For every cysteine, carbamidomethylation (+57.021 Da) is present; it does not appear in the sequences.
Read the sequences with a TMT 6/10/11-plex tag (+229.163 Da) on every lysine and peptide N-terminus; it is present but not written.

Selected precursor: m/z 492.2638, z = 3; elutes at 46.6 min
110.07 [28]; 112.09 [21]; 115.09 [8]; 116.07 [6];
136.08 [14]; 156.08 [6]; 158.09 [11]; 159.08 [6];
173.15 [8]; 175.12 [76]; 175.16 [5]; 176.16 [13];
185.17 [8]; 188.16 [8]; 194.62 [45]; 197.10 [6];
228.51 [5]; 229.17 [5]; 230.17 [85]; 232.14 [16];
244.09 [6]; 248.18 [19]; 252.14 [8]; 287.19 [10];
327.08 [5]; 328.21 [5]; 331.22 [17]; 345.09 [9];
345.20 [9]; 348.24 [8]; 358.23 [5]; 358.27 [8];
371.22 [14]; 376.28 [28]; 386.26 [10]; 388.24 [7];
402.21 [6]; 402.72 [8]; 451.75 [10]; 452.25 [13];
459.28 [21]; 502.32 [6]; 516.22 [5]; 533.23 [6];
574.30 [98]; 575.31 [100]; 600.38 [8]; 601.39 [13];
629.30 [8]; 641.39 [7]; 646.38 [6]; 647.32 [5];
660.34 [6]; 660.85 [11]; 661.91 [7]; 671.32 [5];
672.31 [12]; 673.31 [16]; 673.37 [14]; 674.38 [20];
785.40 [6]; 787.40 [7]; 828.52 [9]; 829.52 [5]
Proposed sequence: TQDVLGEN(+0.98)GRR - 98%
Modified residues: deamidation on N8
Formula: C57[13C]4H104N19[15N]O22
Calculated monoisotopic mass: 1473.7739 Da
Error: -2.9 ppm
Intensity explained: 45%
Bonds covered: 7 of 10
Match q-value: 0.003
Protein match: Small ribosomal subunit protein uS3 (RPS3, P05750)
Order not shown by the fragments: L5-E7, G9-R10
Peak labels:
ion	m/z
b3	574.30
intact tag	230.17
y1	175.12
y3²⁺	194.62
b2	459.28
imm. R-NH3	112.09
b1	331.22
y3-NH3	371.22
b4	673.37
y6-NH3	672.31
y1-NH3	158.09
y4²⁺	252.14
y3	388.24
y7-NH3	785.40
y6-H2O	671.32

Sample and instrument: The sample was obtained from Saccharomyces cerevisiae. Recorded for this sample: strain: BY4743 (diploid); material: isolated nuclei. Proteins were digested with trypsin. For these measurements the instrument was Q Exactive.